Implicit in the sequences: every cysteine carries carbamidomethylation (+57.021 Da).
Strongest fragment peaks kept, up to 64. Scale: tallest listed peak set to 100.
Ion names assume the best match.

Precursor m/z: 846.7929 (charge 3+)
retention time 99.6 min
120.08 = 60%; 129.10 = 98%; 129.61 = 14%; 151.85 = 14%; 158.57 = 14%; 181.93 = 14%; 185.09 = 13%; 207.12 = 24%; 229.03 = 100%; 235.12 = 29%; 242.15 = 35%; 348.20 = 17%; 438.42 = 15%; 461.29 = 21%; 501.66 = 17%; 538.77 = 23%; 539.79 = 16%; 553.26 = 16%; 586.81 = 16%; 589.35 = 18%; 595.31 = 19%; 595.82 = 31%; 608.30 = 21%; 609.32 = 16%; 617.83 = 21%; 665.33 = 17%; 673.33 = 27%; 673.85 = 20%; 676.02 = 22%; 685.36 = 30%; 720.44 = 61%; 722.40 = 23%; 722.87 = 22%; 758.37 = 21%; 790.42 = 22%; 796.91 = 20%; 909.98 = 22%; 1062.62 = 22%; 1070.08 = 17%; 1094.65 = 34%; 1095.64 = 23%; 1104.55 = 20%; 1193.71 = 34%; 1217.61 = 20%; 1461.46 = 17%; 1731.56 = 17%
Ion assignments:
* 720.44 = y6
* 1094.65 = y9 +FVQ
* 1193.71 = y10 +V
* 758.37 = b7
* 1104.55 = b10 +QAF
* 1217.61 = b11 +L
* 609.32 = b11^2
* 722.87 = b13^2 +QV
* 909.98 = b16^2 +FVQ
* 242.15 = y2-H2O
* 120.08 = b3-H2O^2
* 185.09 = b4-NH3^2
* 348.20 = int(PHI)
* 461.29 = int(PHII)
* 589.35 = int(PHIIQ)
Candidate sequences: {"KAGEDEKQAFLQVFVQPHIIQL": "90%"}
Chemical formula: C117H184N30O33; Calculated monoisotopic mass: 2537.3642 Da; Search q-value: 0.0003; Protein match: Neural cell adhesion molecule 2 (NCAM2, O15394); Location: 286-307; Taxon: Homo sapiens; Neutral mass: 2537.357 Da; Residues whose order the peaks leave open: K1-K7, Q8-F10, F14-Q16, P17-L22

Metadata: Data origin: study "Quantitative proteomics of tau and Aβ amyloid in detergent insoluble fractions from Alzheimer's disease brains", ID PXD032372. Sample from Homo sapiens. Sample details: material: frontal cortex; clinical group: Alzheimer's disease. The protease used was Lys-N. Which instrument and fragmentation? Orbitrap Eclipse and HCD.